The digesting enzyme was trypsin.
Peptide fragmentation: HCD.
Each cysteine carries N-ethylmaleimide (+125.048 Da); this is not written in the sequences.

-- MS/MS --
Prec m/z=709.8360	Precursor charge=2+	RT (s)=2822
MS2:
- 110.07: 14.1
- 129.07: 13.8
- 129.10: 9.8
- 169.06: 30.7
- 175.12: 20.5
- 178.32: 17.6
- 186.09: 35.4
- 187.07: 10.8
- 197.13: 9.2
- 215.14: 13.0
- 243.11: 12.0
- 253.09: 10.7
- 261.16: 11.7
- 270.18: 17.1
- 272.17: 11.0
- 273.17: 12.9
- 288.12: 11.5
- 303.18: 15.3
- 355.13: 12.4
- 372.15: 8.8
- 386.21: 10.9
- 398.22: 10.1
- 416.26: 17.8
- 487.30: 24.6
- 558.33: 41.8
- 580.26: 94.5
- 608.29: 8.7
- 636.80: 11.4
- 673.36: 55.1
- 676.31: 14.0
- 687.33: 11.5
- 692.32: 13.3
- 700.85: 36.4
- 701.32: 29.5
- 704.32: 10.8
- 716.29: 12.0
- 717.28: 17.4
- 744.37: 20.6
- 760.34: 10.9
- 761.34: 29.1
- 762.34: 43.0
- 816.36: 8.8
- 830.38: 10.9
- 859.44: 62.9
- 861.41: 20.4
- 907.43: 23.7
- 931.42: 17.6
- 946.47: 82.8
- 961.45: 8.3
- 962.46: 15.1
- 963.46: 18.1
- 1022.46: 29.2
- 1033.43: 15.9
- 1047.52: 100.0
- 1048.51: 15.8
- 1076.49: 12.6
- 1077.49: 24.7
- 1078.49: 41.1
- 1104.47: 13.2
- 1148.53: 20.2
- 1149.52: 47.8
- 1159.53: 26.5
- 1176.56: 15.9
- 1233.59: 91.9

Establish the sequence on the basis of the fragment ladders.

Given a precursor m/z of 709.8360 and a charge of 2+, the neutral mass equals 1417.657 Da.

Stepping through the y ions from the C-terminus, beginning from water plus a proton (19.018):
y1 175.12: +156.10 = R
y2 303.18: +128.06 = Q
y3 416.26: +113.08 = L/I
y4 487.30: +71.04 = A
y5 558.33: +71.03 = A
y6 673.36: +115.03 = D
y7 859.44: +186.08 = W
y8 946.47: +87.03 = S
y9 1047.52: +101.05 = T
y10 1176.56: +129.04 = E
y11 1233.59: +57.03 = G
Going from the last y ion to the whole peptide (MH+): 185.07 = a gap consistent with A + N, or G + Q

Here is the b series, read from the N-terminus and starting from a proton (1.007):
b2 186.09: +185.08 = a gap consistent with A + N, or G + Q
b3 243.11: +57.02 = G
b4 372.15: +129.04 = E

So far the sequence reads (185.08 Da)GETSWDAALQR, with masses in place of the unread parts. I and L are not distinguished.

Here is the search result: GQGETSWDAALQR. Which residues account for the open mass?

Gap 185.08 -> GQ (185.080)
Peptide mass: 1417.659 Da (calculated).

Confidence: 99%
Peak annotations: y9+ = 1047.52; y10-NH3++ = 580.26; y11+ = 1233.59; y8+ = 946.47; y7+ = 859.44; y6+ = 673.36; y5+ = 558.33; b2+ = 186.09; b2-NH3+ = 169.06; precursor-NH3++ = 701.32; y10-NH3+ = 1159.53; y4+ = 487.30; y1+ = 175.12; y3+ = 416.26; y10+ = 1176.56; y2+ = 303.18; b4-NH3+ = 355.13; b3+ = 243.11; internal-GET = 288.12; internal-GE = 187.07; b4+ = 372.15; y11-H2O++ = 608.29